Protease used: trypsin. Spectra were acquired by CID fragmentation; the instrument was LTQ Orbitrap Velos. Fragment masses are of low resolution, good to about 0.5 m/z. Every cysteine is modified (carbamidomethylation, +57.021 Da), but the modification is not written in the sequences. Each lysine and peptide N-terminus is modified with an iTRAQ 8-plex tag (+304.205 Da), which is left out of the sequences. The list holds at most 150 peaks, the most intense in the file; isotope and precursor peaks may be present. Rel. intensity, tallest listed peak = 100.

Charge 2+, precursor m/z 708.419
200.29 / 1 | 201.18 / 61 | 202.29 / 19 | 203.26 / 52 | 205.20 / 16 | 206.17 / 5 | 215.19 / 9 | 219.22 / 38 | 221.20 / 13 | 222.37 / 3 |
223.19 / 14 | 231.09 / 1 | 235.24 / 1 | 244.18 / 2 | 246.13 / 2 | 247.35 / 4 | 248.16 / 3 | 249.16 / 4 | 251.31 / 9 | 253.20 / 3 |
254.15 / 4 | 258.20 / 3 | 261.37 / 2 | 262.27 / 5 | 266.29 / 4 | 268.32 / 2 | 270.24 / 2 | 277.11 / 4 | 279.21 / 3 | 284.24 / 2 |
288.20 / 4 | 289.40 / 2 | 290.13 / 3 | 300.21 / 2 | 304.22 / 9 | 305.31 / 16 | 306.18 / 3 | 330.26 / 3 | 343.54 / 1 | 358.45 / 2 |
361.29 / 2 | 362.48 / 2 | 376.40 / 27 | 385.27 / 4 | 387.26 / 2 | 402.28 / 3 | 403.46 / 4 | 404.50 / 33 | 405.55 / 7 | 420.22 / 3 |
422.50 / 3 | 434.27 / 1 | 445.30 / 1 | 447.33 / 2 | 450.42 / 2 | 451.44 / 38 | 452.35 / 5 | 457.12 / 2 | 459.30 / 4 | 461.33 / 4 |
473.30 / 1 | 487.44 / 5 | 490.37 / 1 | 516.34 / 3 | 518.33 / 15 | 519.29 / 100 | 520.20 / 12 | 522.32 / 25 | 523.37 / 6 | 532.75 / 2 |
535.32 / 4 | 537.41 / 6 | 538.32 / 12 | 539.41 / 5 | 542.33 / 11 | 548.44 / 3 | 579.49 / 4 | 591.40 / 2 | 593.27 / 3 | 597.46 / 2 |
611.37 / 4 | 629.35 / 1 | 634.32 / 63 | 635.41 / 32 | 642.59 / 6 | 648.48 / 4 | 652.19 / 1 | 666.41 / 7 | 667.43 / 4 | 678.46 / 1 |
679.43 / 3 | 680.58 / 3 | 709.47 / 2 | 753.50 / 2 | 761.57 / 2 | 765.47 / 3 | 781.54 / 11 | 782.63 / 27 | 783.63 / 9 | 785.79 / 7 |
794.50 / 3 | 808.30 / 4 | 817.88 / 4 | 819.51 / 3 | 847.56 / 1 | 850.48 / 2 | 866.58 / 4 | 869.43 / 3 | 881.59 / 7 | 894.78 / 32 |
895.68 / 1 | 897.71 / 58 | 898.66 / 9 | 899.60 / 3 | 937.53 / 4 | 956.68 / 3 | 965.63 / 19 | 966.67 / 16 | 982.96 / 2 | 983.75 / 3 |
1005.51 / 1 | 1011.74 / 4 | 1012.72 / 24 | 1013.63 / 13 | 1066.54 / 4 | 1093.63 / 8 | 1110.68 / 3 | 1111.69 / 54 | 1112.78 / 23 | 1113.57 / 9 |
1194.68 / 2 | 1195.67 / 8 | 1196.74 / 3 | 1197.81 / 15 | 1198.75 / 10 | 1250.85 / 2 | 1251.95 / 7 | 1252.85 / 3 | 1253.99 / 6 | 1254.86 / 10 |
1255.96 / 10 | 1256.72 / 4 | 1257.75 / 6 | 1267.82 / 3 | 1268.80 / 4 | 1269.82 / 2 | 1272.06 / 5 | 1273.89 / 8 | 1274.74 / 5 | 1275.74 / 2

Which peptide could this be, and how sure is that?
VDDFLAK (confidence 0.98)

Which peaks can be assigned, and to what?
451.44 (y1), 522.32 (y2), 782.63 (y4), 897.71 (y5), 1012.72 (y6), 404.50 (b1), 519.29 (b2), 634.32 (b3), 781.54 (b4), 894.78 (b5), 965.63 (b6), 376.40 (a1), 405.55 (b1 M+1), 452.35 (y1 M+1), 520.20 (b2 M+1), 523.37 (y2 M+1), 783.63 (y4 M+1), 895.68 (b5 M+1), 898.66 (y5 M+1), 1013.63 (y6 M+1)

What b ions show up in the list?
b1, b2, b3, b4, b5 and b6.

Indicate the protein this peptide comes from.
6-phosphogluconate dehydrogenase, decarboxylating (Pgd, P85968, Rattus norvegicus), residues 39 to 45; number of other genes with the same peptide: 2.